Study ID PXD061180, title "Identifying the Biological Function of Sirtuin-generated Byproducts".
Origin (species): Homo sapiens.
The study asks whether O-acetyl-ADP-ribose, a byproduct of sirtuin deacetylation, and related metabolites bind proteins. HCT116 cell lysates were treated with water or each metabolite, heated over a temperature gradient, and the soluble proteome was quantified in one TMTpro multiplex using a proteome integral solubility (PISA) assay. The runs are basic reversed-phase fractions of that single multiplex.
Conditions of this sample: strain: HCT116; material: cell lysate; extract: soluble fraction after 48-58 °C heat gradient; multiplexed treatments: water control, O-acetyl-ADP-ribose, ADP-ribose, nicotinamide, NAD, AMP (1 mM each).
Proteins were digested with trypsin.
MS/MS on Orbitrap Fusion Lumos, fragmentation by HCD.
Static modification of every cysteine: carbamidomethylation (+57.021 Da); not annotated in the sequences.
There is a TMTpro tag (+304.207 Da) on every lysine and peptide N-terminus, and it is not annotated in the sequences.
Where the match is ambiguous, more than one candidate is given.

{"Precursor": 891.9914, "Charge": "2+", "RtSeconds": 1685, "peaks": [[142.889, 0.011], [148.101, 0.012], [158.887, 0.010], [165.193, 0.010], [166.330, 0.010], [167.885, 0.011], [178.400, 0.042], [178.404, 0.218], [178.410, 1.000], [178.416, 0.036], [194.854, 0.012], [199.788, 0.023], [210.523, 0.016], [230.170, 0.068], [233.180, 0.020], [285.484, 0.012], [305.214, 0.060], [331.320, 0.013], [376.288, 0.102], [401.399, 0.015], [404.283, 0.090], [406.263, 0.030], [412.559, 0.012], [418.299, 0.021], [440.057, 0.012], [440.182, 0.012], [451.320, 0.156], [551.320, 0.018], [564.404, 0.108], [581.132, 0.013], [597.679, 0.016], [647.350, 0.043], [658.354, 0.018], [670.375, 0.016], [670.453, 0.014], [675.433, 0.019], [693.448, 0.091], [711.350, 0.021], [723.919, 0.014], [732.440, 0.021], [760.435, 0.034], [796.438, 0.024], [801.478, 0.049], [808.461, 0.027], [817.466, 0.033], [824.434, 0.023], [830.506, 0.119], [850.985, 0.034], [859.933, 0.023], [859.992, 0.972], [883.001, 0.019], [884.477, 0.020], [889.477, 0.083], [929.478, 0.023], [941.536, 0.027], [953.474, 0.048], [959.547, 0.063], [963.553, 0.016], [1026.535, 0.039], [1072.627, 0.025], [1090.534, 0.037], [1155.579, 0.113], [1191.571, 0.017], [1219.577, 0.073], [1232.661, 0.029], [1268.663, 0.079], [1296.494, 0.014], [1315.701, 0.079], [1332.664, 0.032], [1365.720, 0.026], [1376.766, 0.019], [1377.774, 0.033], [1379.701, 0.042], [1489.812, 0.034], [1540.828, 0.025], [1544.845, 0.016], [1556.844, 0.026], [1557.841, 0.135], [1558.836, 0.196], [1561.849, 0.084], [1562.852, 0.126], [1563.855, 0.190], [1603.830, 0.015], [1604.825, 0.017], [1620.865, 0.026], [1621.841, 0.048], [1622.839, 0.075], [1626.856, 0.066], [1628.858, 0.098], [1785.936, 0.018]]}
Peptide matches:
#1 VM(+15.99)CIEHEIK: secure, 99%
Calculated monoisotopic mass: 1781.9665 Da
Precursor error: +1.0 ppm
Protein: Signal transducer and activator of transcription 1-alpha/beta (STAT1, P42224)
Location: 153-161
Species: Homo sapiens
Residues the ladder does not order: none
Peak annotations:
- 451.320: y(1)
- 564.404: y(2)
- 693.448: y(3)
- 830.506: y(4)
- 959.547: y(5)
- 1072.627: y(6)
- 1232.661: y(7)
- 1379.701: y(8)
- 404.283: b(1)
- 551.320: b(2)
- 711.350: b(3)
- 824.434: b(4)
- 953.474: b(5)
- 1090.534: b(6)
- 1219.577: b(7)
- 1332.664: b(8)
- 675.433: y(3)-H2O
- 941.536: y(5)-H2O
- 1315.701: y(8)-CH4SO
- 647.350: b(3)-CH4SO
- 760.435: b(4)-CH4SO
- 889.477: b(5)-CH4SO
- 1026.535: b(6)-CH4SO
- 1155.579: b(7)-CH4SO
- 1268.663: b(8)-CH4SO
- 376.288: a(1)
- 796.438: a(4)
- 859.992: precursor-CH4SO 2+
- 305.214: cleaved tag